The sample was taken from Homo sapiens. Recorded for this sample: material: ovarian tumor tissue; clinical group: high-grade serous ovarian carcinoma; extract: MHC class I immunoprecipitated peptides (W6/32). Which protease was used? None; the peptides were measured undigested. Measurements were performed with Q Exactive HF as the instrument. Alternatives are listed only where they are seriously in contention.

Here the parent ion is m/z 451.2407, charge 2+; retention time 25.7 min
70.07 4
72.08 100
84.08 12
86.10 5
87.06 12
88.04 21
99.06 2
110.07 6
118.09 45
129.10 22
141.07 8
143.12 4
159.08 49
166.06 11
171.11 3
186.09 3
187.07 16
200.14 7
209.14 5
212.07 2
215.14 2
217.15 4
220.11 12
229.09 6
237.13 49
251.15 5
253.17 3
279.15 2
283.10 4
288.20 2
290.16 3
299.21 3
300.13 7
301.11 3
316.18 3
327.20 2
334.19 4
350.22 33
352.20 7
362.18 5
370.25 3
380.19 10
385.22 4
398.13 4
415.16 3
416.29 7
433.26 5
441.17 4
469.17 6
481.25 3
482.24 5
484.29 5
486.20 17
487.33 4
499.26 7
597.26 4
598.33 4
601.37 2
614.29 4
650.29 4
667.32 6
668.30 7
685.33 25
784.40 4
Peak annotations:
118.09,y1
217.15,y2
416.29,y4
487.33,y5
601.37,y6
187.07,b2
301.11,b3
415.16,b4
486.20,b5
614.29,b6
685.33,b7
784.40,b8
283.10,b3-H2O
398.13,b4-NH3
469.17,b5-NH3
597.26,b6-NH3
667.32,b7-H2O
668.30,b7-NH3
88.04,a1
159.08,a2
143.12,internal-AV-CO
171.11,internal-AV
186.09,internal-AN
200.14,internal-AK
229.09,internal-NN
299.21,internal-KAV
300.13,internal-ANN
370.25,internal-AKAV
385.22,internal-NAKA
72.08,Imm-V
84.08,Imm-K-NH3
87.06,Imm-N
Candidates: {"DANNAKAVV": "99%"}
Modified residues: none
Molecular formula: C37H64N12O14
Mass error: +0.4 ppm
Bonds covered: 7 of 8
Protein match: CD81 antigen (CD81, P60033)
Protein positions: 139-147
Species: Homo sapiens
Neutral mass: 900.467 Da
Residues whose order the peaks leave open: D1-A2